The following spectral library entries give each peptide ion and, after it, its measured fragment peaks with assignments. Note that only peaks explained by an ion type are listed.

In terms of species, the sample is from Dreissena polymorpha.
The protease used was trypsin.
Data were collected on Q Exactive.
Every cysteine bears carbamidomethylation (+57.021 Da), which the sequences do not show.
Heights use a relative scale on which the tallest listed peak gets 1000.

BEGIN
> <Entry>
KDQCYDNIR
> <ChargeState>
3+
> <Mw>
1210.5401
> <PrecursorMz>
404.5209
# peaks
84.081 (802) <immonium K-17>
86.097 (539) <immonium L/I>
101.108 (147) <a1>
112.087 (118) <immonium R-17>
133.043 (118) <immonium C(cam)>
136.076 (1000) <immonium Y>
158.092 (108) <y1-17>
175.119 (670) <y1>
226.118 (39) <b2-18>
244.132 (39) <b2>
288.202 (119) <y2>
372.187 (72) <b3>
385.221 (32) <y3-17>
402.247 (232) <y3>
500.243 (34) <y4-17>
515.195 (36) <b4-17>
517.275 (293) <y4>
680.342 (81) <y5>
END
Confidence in the match: secure